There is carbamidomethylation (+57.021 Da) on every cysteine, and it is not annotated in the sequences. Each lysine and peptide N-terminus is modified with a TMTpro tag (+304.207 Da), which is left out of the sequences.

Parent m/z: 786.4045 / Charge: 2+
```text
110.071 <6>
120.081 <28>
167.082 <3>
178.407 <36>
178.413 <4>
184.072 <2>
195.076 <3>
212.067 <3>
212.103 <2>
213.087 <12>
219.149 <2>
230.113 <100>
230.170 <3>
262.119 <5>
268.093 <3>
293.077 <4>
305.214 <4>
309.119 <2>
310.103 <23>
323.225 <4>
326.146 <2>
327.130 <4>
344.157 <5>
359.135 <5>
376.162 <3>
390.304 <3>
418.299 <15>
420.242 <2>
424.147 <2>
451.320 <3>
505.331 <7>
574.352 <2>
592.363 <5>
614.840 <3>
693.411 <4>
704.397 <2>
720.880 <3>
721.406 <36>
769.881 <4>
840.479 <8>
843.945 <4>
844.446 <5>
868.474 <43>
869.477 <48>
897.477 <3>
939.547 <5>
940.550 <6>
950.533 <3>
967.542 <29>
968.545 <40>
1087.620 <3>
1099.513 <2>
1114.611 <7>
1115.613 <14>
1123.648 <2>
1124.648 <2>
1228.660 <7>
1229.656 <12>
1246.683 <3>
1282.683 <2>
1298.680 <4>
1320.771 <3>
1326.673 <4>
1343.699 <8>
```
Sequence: LSSEFVFNNPN, 99%
Modified residues: only the fixed ones
Formula: C65[13C]7H107N15[15N]2O22
Intensity explained: 62%
Cleavages seen: 9 of 10
Protein: Iron-sulfur cluster assembly 1 homolog, mitochondrial (ISCA1, Q9BUE6)
Location: 106-116
Taxon: Homo sapiens
Measured neutral mass: 1570.794 Da
Fragment ions: 230.113 y2 | 869.477 b5 iso1 | 868.474 b5 | 721.406 b4 | 967.542 b6 | 120.081 imm(F) | 418.299 b1 | 213.087 y2-NH3 | 840.479 a5 | 505.331 b2 | 1228.660 b8 | 1114.611 b7 | 940.550 a6 iso1 | 262.119 int FN | 939.547 a6 | 344.157 y3 | 592.363 b3 | 327.130 y3-NH3 | 305.214 whole tag | 693.411 a4 | 390.304 a1 | 376.162 int FNN | 212.103 y2-H2O | 574.352 b3-H2O | 326.146 y3-H2O

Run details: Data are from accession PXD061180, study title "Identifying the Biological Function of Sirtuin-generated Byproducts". The sample comes from Homo sapiens. Sample details: strain: HCT116; material: cell lysate; extract: soluble fraction after 48-58 °C heat gradient; multiplexed treatments: water control, O-acetyl-ADP-ribose, ADP-ribose, nicotinamide, NAD, AMP (1 mM each). Proteins were digested with trypsin. The spectra come from Orbitrap Fusion Lumos, and fragmentation was by HCD.